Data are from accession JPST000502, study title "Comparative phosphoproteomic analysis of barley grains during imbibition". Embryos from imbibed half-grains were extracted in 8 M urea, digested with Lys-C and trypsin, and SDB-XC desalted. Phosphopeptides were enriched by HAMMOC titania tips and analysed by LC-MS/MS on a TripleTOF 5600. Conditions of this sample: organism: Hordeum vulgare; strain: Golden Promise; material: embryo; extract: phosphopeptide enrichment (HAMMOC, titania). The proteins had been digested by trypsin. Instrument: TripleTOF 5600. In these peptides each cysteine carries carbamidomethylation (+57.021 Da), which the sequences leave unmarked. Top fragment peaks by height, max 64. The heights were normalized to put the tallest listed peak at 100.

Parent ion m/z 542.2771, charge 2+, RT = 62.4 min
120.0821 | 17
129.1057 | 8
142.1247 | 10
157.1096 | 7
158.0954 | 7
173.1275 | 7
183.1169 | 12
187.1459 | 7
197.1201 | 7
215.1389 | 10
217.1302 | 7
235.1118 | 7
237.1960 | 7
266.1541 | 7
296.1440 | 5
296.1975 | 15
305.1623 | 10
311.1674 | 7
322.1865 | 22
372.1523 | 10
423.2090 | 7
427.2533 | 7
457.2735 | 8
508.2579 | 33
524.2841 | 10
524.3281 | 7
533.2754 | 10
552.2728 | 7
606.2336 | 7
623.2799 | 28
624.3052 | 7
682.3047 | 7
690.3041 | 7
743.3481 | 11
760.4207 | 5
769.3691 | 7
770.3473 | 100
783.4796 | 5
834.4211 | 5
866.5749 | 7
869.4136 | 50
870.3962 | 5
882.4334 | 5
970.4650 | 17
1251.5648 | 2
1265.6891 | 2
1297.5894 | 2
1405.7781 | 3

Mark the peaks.
y2: 322.1865
y4: 508.2579
y5: 623.2799
y6: 770.3473
y7: 869.4136
y8: 970.4650
b2: 215.1389
y1-H2O: 157.1096
y1-NH3: 158.0954
y2-NH3: 305.1623
b3-H2O: 296.1975
a2: 187.1459
parent-H2O²⁺: 533.2754
imm F: 120.0821

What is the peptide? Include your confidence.
LTVFDGEFR [99%]

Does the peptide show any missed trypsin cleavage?
Missed cleavages: none.

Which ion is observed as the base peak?
m/z 770.3473 is y6: the last 6 residues (FDGEFR), charge 1+.